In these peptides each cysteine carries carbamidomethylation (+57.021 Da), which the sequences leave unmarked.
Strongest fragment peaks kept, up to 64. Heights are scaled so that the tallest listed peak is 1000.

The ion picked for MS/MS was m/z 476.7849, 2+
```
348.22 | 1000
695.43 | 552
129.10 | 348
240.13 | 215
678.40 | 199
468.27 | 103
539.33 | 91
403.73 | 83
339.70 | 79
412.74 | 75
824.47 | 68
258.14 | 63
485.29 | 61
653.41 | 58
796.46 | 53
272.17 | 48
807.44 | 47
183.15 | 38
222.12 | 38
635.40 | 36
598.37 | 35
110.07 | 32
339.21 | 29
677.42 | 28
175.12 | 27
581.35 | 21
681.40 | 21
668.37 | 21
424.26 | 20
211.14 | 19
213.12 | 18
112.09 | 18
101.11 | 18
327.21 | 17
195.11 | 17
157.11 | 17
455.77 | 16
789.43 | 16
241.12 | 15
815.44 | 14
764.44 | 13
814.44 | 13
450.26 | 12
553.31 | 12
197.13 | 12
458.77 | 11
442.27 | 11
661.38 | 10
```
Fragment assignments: y1 = 175.12 | y2 = 272.17 | y4 = 485.29 | y5 = 598.37 | y6 = 695.43 | y6 2+ = 348.22 | y7 = 824.47 | y7 2+ = 412.74 | b2 = 258.14 | b6 = 681.40 | y1-H2O = 157.11 | y5-NH3 = 581.35 | y6-NH3 = 678.40 | y6-NH3 2+ = 339.70 | y7-NH3 = 807.44 | y7-H2O 2+ = 403.73 | b2-H2O = 240.13 | b2-NH3 = 241.12 | a1 = 101.11 | a6 = 653.41 | parent-NH3 2+ = 468.27 | int. PI-CO = 183.15 | int. PI = 211.14 | int. PIGR = 424.26 | imm R-NH3 = 112.09
Possible sequences:
1. KEPIGRPR [very strong, 99%]
Mods: none; Monoisotopic mass: 951.5614 Da; Mass error: -6.5 ppm; Explained intensity: 77%; Bond coverage: 6 of 7; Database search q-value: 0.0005; Protein match: Citrate synthase (Fjoh_0367, A5FN11); Residues: 403-410; Species: Flavobacterium johnsoniae; Residues the ladder does not order: G5-R6

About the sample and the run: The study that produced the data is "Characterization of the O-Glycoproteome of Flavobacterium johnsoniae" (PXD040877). Organism(s): Flavobacterium johnsoniae UW101. Conditions of this sample: strain: UW101; material: soluble fraction; extract: SDS-PAGE gel bands, trypsin digest. Digestion of the proteins employed trypsin. Instrument = Orbitrap Fusion Lumos.